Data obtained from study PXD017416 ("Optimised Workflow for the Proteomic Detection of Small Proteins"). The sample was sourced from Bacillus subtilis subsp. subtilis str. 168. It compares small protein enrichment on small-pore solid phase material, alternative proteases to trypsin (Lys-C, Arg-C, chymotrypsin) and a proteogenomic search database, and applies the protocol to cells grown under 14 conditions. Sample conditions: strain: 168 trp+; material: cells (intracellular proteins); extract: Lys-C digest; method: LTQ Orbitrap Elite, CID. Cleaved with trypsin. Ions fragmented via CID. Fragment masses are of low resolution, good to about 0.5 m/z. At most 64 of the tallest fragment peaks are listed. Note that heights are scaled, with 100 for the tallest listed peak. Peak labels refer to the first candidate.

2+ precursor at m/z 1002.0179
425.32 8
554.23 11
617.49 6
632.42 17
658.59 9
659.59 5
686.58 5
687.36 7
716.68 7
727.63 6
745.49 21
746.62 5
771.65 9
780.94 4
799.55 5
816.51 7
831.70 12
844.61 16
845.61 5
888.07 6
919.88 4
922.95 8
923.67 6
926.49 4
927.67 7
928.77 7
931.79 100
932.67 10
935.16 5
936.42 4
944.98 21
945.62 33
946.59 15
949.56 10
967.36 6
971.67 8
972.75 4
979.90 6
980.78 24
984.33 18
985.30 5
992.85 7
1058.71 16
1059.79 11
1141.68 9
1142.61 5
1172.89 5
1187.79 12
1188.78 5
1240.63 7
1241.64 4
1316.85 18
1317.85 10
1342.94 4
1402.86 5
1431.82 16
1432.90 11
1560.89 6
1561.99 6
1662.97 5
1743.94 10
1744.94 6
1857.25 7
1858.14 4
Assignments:
  632.42 y5
  745.49 y6 +L
  844.61 y7 +V
  945.62 y8 +T
  1058.71 y9 +L
  1187.79 y10 +E
  1316.85 y11 +E
  1431.82 y12 +D
  716.68 y12^2+
  1560.89 y13 +E
  780.94 y13^2+
  831.70 y14^2+ +T
  888.07 y15^2+ +L
  931.79 y16^2+ +S
  687.36 b6
  816.51 b7 +E
  1743.94 b15
  727.63 y6-H2O
  927.67 y8-H2O
  425.32 b4-H2O
  554.23 b5-H2O
  1141.68 b10-H2O
  1240.63 b11-H2O
  746.62 y6 13C
  845.61 y7 13C
  946.59 y8 13C
  1059.79 y9 13C
  1142.61 b10-H2O 13C
  1188.78 y10 13C
  1317.85 y11 13C
  1432.90 y12 13C
  1561.99 y13 13C
  1744.94 b15 13C
ID: [Delta:H(2)C(2)]-DSLTEDEELTVLSRELK (confidence 85%)
Modified residues: an acetaldehyde adduct on the N-terminus
Theoretical neutral mass: 2002.0106 Da
Share of listed intensity explained: 65%
Protein: Uncharacterized protein YqeY (yqeY, P54464)
Species: Bacillus subtilis
Neutral mass: 2002.021 Da